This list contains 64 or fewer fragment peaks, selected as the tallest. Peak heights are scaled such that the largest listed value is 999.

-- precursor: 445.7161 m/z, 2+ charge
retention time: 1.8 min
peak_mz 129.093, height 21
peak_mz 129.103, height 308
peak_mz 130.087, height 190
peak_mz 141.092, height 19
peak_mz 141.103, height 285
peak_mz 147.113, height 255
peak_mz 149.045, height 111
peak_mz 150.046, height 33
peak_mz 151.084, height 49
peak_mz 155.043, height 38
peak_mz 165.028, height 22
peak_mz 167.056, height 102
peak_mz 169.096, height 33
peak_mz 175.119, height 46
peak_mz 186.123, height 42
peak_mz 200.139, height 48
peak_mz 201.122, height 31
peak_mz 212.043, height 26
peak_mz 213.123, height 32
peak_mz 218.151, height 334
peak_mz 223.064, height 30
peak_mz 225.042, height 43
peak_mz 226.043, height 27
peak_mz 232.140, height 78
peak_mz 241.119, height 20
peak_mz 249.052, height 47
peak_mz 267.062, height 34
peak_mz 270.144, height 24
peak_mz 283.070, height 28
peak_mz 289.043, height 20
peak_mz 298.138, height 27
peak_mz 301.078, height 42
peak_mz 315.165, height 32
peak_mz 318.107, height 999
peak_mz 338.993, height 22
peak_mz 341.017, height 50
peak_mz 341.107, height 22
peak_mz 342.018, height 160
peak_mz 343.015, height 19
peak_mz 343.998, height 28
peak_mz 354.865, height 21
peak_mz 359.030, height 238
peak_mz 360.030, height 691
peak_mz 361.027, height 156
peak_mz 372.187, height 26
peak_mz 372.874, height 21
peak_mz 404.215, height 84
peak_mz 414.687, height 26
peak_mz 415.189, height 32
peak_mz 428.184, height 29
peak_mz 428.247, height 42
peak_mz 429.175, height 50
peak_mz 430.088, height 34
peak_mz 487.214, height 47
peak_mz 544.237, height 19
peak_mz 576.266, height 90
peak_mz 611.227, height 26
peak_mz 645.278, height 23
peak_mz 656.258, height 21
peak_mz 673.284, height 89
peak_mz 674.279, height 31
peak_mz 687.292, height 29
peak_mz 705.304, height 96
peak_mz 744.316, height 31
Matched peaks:
- y1-H2O, 129.103
- y1-NH3, 130.087
- y1, 147.113
- y2-H2O, 200.139
- y2-NH3, 201.122
- y2, 218.151
- b2-NH3, 298.138
- b2, 315.165
- b3, 372.187
- y4, 404.215
- b4, 487.214
- b5, 544.237
- y6, 576.266
- b6-NH3, 656.258
- b6, 673.284
- y7-H2O, 687.292
- y7, 705.304
- b7, 744.316
Ranking:
#1 K[+57.0215]EGDGEAK - 55%
#2 [+57.0215]-KEGDGEAK - 35%
Taxon: Homo sapiens

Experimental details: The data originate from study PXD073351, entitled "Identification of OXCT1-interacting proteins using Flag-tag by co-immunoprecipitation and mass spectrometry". organism=Homo sapiens. Conditions of this sample: strain: Huh7; material: cells; extract: Flag immunoprecipitate, in-gel trypsin digest. Protease used: trypsin. The instrument was Q Exactive HF-X, and the fragmentation method was HCD.